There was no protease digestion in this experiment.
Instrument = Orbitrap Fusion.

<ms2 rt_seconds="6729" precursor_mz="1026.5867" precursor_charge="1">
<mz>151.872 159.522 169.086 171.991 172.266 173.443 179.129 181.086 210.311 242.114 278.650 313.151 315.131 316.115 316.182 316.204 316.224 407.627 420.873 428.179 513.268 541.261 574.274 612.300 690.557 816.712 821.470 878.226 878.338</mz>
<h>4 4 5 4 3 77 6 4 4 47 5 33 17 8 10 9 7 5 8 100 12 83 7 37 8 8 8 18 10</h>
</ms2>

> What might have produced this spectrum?
[Acetyl]-AQADIALIGL
Match confidence: 99%

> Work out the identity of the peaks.
242.114	b(2)
313.151	b(3)
428.179	b(4)
541.261	b(5)
612.300	b(6)
513.268	a(5)
315.131	internal QAD

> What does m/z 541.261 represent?
At m/z 541.261 the ion is b(5), which denotes the first 5 residues (AQADI), charge 1+.

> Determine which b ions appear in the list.
b2, b3, b4, b5 and b6.